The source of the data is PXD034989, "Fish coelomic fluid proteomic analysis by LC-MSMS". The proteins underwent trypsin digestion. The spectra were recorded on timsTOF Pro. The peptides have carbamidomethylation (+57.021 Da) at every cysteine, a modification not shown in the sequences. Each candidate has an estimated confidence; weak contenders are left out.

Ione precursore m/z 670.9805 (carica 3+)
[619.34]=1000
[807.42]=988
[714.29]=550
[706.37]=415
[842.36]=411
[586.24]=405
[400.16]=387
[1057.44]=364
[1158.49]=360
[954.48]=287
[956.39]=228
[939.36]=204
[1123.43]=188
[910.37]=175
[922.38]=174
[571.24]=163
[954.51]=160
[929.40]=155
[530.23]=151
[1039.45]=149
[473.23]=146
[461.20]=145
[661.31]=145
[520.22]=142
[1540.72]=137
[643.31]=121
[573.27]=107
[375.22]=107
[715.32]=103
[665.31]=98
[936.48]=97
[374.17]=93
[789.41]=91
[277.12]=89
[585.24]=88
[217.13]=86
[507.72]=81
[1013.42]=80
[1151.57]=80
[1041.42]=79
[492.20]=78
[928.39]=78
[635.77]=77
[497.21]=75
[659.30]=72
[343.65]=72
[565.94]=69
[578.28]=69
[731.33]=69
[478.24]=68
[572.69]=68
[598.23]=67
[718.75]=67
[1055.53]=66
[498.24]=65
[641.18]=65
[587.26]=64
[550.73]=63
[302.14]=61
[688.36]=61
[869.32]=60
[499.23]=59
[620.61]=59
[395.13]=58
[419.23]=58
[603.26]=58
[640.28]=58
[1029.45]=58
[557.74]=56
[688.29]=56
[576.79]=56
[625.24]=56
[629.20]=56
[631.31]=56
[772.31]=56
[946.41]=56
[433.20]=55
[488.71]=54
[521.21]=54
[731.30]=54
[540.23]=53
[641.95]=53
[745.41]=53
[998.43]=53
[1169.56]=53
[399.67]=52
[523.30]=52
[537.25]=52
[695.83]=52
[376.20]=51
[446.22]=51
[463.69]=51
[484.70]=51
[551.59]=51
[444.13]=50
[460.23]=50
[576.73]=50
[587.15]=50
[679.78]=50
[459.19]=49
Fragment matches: y3 +EVK (375.22), y5 +PF (619.34), y6 +S (706.37), y7 +T (807.42), y8 +F (954.48), y9 +T (1055.53), y10 +N (1169.56), b3 +FDH (400.16), b4 +W (586.24), b5 +Q (714.29), b6 +Q (842.36), b7 +N (956.39), b8 +T (1057.44), y6-18 (688.36), y7-18 (789.41), y8-18 (936.48), y10-18 (1151.57), b7-17 (939.36), b8-18 (1039.45), b8-18^2 (520.22), b11-17^2 (688.29), a8 (1029.45), p-17^3 (665.31), internal FE (277.12), internal PFE (374.17), internal SPFE (461.20), internal PFEV (473.23)
Leading candidate: FDHWQQNTFTSPFEVK
Confidence: firm, 99%
Not ruled out: none in contention
Chemical formula: C94H127N23O27
Theoretical neutral mass: 2009.9272 Da
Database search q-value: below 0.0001
Precursor neutral mass: 2009.920 Da
Order not fixed by the main ion series: F1-H3, P12-F13, E14-K16